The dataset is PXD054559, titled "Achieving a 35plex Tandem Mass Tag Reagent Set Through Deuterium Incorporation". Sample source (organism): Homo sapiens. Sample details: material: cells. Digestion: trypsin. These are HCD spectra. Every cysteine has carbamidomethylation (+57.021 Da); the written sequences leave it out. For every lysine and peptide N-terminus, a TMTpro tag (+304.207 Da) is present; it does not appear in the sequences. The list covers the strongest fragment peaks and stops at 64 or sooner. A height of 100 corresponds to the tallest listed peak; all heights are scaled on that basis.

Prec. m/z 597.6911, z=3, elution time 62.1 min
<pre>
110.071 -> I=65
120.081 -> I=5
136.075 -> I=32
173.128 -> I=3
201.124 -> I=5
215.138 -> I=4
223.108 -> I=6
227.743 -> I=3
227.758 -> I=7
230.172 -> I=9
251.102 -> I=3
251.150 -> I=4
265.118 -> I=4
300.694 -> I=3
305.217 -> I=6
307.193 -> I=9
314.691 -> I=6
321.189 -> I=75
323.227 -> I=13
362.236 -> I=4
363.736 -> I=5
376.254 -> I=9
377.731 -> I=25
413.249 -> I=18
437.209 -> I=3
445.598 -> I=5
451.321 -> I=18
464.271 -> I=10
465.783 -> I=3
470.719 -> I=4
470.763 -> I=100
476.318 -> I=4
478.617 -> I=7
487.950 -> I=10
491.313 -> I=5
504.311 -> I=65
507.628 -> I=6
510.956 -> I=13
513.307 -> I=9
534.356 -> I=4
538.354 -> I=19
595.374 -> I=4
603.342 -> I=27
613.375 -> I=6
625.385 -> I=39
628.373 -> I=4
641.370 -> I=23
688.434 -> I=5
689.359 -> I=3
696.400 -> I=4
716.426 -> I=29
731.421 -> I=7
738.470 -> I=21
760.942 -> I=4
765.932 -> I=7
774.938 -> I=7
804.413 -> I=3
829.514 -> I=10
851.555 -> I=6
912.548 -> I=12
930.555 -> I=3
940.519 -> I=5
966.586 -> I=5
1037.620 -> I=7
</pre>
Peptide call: AQHLADILSSK [firm]
Matched intensity: 62%
Source protein: Probable ATP-dependent RNA helicase DDX20 (DDX20, Q9UHI6)
Neutral mass: 1790.051 Da
Residues whose order the peaks leave open: none
Peak labels: {"110.07": "immonium H", "173.13": "internal LS-CO", "201.12": "internal LS", "251.15": "internal HL", "305.22": "cleaved tag", "321.19": "b3^2", "376.25": "b1", "377.73": "b4^2", "413.25": "b5^2", "451.32": "y1", "470.76": "b6^2", "476.32": "a2", "504.31": "b2", "538.35": "y2", "613.38": "a3", "625.39": "y3", "641.37": "b3", "738.47": "y4", "851.56": "y5", "940.52": "b6", "966.59": "y6", "1037.62": "y7"}